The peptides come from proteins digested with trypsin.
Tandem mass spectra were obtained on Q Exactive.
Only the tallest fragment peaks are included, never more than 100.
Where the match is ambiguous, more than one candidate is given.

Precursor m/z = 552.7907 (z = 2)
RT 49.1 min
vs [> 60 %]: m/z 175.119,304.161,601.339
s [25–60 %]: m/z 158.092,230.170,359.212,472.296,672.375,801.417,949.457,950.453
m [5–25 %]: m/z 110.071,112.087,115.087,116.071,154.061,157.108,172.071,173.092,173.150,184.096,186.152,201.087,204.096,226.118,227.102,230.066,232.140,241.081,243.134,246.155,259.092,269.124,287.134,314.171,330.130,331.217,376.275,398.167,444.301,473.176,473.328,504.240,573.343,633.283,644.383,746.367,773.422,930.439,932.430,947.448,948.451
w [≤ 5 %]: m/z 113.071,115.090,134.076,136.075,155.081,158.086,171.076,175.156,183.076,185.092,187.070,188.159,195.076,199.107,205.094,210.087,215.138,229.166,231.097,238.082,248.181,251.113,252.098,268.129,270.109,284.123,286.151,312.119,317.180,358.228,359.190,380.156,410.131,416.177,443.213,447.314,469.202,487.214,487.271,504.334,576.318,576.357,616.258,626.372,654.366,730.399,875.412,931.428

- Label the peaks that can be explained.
  175.119 y1, 304.161 y2, 504.240 y4, 633.283 y5, 746.367 y6, 359.212 b1, 472.296 b2, 601.339 b3, 672.375 b4, 801.417 b5, 157.108 y1-H2O, 158.092 y1-NH3, 286.151 y2-H2O, 287.134 y2-NH3, 416.177 y3-NH3, 487.214 y4-NH3, 616.258 y5-NH3, 654.366 b4-H2O, 331.217 a1, 444.301 a2, 573.343 a3, 644.383 a4, 773.422 a5, 173.092 int. EA-CO, 183.076 int. EA-H2O, 201.087 int. EA, 215.138 int. LE-CO, 231.097 int. EE-CO, 241.081 int. EE-H2O, 243.134 int. LE, 259.092 int. EE, 312.119 int. EAE-H2O, 314.171 int. LEA, 330.130 int. EAE, 443.213 int. LEAE, 112.087 imm R-NH3, 230.170 tag ion

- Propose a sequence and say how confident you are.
  1. [TMT6plex]-ELEAEER [99%]

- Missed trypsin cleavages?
  There are none.